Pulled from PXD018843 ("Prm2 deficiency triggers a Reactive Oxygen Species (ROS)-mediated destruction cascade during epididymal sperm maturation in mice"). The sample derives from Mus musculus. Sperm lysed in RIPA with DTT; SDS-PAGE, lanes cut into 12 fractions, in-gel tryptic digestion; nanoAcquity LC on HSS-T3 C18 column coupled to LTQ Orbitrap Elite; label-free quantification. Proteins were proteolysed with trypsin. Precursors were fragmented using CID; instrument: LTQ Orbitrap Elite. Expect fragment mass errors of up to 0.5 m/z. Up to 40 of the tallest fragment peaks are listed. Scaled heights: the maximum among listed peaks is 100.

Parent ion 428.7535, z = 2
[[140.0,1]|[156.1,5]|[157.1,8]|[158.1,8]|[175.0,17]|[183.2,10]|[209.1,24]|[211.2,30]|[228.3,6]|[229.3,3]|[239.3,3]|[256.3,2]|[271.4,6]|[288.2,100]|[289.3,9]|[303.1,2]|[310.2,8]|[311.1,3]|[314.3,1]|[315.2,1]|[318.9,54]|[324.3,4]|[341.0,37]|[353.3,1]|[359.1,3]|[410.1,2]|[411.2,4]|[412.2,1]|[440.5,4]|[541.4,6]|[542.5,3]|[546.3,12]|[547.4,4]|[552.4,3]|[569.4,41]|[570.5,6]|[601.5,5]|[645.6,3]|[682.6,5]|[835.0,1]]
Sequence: RVPSELR - high, 98%
Precursor mass error: -0.2 ppm
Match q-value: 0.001
From protein: Sperm equatorial segment protein 1 (Spesp1, Q9D5A0)
Protein's organism: Mus musculus
Marked peaks:
* 157.1 = y1-18
* 158.1 = y1-17
* 175.0 = y1
* 228.3 = a2
* 239.3 = b2-17
* 256.3 = b2
* 271.4 = y2-17
* 288.2 = y2
* 353.3 = b3
* 440.5 = b4
* 541.4 = a5
* 552.4 = b5-17
* 569.4 = b5
* 570.5 = b5 M+1
* 601.5 = y5